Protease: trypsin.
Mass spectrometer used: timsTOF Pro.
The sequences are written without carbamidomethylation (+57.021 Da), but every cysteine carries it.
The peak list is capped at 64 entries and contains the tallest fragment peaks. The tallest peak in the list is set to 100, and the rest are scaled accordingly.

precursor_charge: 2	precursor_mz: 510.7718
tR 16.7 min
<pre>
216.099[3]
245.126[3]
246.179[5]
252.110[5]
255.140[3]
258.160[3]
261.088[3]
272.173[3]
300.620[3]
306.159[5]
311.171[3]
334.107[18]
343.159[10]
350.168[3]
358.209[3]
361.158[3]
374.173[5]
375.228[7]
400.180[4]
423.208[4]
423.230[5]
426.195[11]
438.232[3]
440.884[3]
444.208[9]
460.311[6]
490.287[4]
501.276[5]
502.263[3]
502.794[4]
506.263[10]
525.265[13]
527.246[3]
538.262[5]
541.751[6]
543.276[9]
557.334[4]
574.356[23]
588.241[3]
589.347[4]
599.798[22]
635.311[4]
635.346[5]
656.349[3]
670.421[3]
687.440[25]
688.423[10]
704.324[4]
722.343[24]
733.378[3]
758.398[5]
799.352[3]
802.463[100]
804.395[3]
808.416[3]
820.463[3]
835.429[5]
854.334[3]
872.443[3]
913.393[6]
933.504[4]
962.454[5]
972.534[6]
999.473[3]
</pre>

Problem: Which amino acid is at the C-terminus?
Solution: Lysine, symbol K.

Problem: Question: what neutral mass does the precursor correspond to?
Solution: 1019.529 Da, calculated as (m/z − 1.00728) × 2.

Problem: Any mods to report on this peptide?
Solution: Modifications to report: none.

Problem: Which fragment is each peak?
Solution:
334.11	b_3
343.16	internal-DLN
444.21	internal-DLNT
460.31	y_4
502.26	p-17^2
557.33	y_5-17
574.36	y_5
687.44	y_6
802.46	y_7
933.50	y_8

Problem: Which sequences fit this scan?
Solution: SMDLNTVLK (99%)
Probably co-isolated: FWVHNDNLMEVK (3+, m/z 511.25): y_2 246.18, y_4 506.26, b_6 799.35, b_7 913.39, y_8 962.45